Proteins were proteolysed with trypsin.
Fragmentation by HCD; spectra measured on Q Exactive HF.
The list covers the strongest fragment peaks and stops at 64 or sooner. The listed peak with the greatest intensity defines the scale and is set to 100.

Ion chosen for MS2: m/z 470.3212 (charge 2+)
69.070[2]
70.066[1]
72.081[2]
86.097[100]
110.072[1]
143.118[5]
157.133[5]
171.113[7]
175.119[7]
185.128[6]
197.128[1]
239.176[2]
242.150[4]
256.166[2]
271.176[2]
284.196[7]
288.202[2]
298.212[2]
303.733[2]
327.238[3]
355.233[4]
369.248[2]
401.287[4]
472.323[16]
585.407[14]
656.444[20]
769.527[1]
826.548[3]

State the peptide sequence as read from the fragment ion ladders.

The precursor at m/z 470.3212 with charge 2+ has a neutral mass of 938.628 Da.

y series, reading in from the C-terminus, initial value water plus a proton (19.018):
y1 175.119: +156.101 = R
y2 288.202: +113.083 = L/I
y3 401.287: +113.085 = L/I
y4 472.323: +71.036 = A
y5 585.407: +113.084 = L/I
y6 656.444: +71.037 = A
y7 769.527: +113.083 = L/I
y8 826.548: +57.021 = G
Remaining mass between the last y ion and MH+: 113.09 = L/I

In the b series, reading runs from the N-terminus and begins at a proton (1.007):
b2 171.113: +170.106 = a gap that could be A + V, or G + L/I
b3 284.196: +113.083 = L/I
b4 355.233: +71.037 = A

The peptide that matches is LGIAIALIR, with a calculated mass of 938.628 Da. Note that the steps do not separate L from I.

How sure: high
Explained peaks: 86.097: imm(L/I), 656.444: y6, 472.323: y4, 585.407: y5, 171.113: b2, 175.119: y1, 284.196: b3, 185.128: int. IA, 157.133: int. IA-CO, 143.118: a2, 242.150: int. GIA, 401.287: y3, 355.233: b4, 826.548: y8, 327.238: a4, 298.212: int. IAI, 271.176: y2-NH3, 288.202: y2, 369.248: int. IAIA, 256.166: int. AIA, 769.527: y7